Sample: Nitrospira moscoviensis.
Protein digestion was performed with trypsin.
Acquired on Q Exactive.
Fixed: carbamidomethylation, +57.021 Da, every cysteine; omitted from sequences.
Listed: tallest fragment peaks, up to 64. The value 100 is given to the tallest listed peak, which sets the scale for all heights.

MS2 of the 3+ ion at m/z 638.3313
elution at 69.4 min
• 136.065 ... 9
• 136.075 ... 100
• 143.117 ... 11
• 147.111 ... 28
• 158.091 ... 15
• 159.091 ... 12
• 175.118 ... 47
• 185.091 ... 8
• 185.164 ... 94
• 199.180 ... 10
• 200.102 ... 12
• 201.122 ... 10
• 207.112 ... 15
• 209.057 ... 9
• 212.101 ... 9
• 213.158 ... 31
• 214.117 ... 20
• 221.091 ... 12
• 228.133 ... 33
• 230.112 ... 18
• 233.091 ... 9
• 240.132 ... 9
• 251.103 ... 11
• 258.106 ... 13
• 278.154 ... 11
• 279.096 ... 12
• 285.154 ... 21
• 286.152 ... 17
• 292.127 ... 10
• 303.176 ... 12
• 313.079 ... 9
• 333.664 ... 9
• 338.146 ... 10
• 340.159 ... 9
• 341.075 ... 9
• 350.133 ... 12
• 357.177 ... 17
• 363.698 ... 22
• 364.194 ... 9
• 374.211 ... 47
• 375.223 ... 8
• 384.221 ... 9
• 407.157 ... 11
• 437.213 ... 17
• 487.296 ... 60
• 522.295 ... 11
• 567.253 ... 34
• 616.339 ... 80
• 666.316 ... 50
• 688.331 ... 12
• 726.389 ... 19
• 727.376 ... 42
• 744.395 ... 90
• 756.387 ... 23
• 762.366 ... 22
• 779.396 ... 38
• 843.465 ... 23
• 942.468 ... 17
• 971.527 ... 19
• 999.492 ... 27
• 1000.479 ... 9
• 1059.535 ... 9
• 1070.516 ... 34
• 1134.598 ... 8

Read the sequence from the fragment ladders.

Precursor neutral mass is 1911.972 Da (m/z 638.3313, charge state 3+).

y ions in order from the C-terminus, measured from water plus a proton (19.018):
y1 175.118: +156.100 = R
y2 303.176: +128.058 = Q
y3 374.211: +71.035 = A
y4 487.296: +113.085 = L/I
y5 616.339: +129.043 = E
y6 744.395: +128.056 = Q
y7 843.465: +99.070 = V
y ion 971.527: +128.062 = a gap consistent with Q, or A + G
y ion 1134.598: +163.071 = Y
From the end of the y ladder to the whole peptide (MH+): 778.38 = an unresolved gap

b series, read from the N-terminus, beginning at a proton (1.007):
b2 230.112: +229.105 = a gap consistent with Q + T
b ion 567.253: +337.141 = an unresolved gap
b ion 666.316: +99.063 = V
b ion 779.396: +113.080 = L/I
b ion 942.468: +163.072 = Y
b ion 999.492: +57.024 = G
b ion 1070.516: +71.024 = A

Putting the steps together: <gap 229.105><gap 337.141>VLYGAVQELAQR. This is not a full sequence. Read L as L or I.

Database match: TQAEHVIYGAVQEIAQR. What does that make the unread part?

TQ accounts for the 229.105 gap (calc. 229.106).
AEH accounts for the 337.141 gap (calc. 337.139).
Total: 1911.980 Da calculated, 1911.972 Da from the precursor.

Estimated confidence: 99%
Peak annotations:
m/z 136.075: immonium Y
m/z 158.091: y(1)-NH3
m/z 175.118: y(1)
m/z 185.164: int(VI-CO)
m/z 200.102: int(QA)
m/z 212.101: b(2)-H2O
m/z 213.158: int(VI)
m/z 221.091: int(YG)
m/z 228.133: int(VQ)
m/z 230.112: b(2)
m/z 258.106: int(QE)
m/z 286.152: y(2)-NH3
m/z 292.127: int(YGA)
m/z 303.176: y(2)
m/z 333.664: b(6)^2
m/z 338.146: int(AEH)
m/z 357.177: int(VQE)
m/z 363.698: y(6)-H2O^2
m/z 364.194: y(6)-NH3^2
m/z 374.211: y(3)
m/z 437.213: int(AEHV)
m/z 487.296: y(4)
m/z 567.253: b(5)
m/z 616.339: y(5)
m/z 666.316: b(6)
m/z 726.389: y(6)-H2O
m/z 727.376: y(6)-NH3
m/z 744.395: y(6)
m/z 762.366: b(7)-NH3
m/z 779.396: b(7)
m/z 843.465: y(7)
m/z 942.468: b(8)
m/z 971.527: y(9)
m/z 999.492: b(9)
m/z 1070.516: b(10)
m/z 1134.598: y(10)